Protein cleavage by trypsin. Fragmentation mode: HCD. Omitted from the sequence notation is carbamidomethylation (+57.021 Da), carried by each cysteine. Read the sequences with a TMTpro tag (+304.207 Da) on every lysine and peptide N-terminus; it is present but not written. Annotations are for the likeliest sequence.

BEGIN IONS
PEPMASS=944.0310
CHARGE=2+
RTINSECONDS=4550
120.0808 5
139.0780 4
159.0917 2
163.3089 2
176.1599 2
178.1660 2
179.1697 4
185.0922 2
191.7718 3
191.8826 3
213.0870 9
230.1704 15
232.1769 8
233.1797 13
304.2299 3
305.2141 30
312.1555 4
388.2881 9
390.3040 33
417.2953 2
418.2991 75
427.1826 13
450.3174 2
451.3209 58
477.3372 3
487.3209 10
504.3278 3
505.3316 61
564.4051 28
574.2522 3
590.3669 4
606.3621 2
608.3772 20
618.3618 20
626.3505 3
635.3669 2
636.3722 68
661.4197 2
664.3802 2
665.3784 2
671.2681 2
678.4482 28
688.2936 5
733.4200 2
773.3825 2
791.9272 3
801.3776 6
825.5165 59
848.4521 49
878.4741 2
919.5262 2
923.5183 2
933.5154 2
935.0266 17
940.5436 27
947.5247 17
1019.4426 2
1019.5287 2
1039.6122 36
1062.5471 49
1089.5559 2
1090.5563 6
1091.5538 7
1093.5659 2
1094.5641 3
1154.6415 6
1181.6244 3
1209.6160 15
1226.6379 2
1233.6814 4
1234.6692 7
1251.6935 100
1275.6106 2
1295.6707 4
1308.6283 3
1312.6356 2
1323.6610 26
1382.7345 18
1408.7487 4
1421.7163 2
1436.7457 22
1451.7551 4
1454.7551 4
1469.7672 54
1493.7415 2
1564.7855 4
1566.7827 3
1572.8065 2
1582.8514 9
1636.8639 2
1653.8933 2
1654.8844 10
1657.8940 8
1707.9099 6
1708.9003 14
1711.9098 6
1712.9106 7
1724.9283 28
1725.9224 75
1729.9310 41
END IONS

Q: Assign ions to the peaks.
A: imm. F 120.08, int PD-CO 185.09, int PD 213.09, whole tag 305.21, int PDV 312.16, a1 390.30, b1 418.30, int PDVD 427.18, y1 451.32, a2 477.34, b2-H2O 487.32, b2 505.33, y2 564.41, int PDVDF 574.25, a3 608.38, b3-H2O 618.36, y8^2+ 626.35, b3 636.37, y3-NH3 661.42, y3 678.45, int PDVDFN 688.29, b4 733.42, y4 825.52, b5 848.45, a6 919.53, y5-NH3 923.52, precursor-H2O^2+ 935.03, y5 940.54, b6 947.52, y6 1039.61, b7 1062.55, y7 1154.64, a8 1181.62, b8 1209.62, y8-H2O 1233.68, y8-NH3 1234.67, y8 1251.69, a9 1295.67, b9 1323.66, y9 1382.73, a10 1408.75, b10 1436.75, y10-H2O 1451.76, y10 1469.77

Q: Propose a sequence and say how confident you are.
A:
1. ISMPDVDFNLK | 99%